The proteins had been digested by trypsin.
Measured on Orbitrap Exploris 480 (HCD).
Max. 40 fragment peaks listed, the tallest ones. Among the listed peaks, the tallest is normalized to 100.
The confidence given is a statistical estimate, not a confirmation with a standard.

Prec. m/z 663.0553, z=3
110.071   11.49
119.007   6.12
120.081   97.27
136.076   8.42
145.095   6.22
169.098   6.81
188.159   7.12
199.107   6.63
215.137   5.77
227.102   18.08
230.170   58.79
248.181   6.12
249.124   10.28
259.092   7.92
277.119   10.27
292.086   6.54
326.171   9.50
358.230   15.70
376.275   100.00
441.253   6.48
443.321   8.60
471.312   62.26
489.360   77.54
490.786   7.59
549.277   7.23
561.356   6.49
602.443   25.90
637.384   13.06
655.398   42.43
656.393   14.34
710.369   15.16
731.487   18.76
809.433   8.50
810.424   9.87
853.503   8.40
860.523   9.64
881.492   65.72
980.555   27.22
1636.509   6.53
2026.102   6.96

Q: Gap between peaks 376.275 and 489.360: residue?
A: The match is leucine or isoleucine (L/I): gap 113.085, residue mass 113.084.

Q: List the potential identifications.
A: [TMT6plex]-QIPSPEVFEELIK[TMT6plex], very strong, 99%

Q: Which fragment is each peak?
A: 120.081 -> Imm-F | 199.107 -> internal PE-CO | 227.102 -> internal PE | 230.170 -> tag ion | 249.124 -> internal FE-CO | 259.092 -> internal EE | 277.119 -> internal FE | 326.171 -> internal PEV | 358.230 -> b1+ | 376.275 -> y1+ | 443.321 -> a2+ | 471.312 -> b2+ | 489.360 -> y2+ | 602.443 -> y3+ | 637.384 -> b4-H2O+ | 655.398 -> b4+ | 731.487 -> y4+ | 853.503 -> a6+ | 860.523 -> y5+ | 881.492 -> b6+ | 980.555 -> b7+

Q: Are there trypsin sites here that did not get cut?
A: None.

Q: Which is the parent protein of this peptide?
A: Retinol-binding protein 3 (RBP3, P10745), residues 1018 to 1030.

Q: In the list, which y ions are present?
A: y1, y2, y3, y4 and y5.

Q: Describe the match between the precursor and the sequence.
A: Since the calculated m/z is 663.0554, the error works out to -0.1 ppm.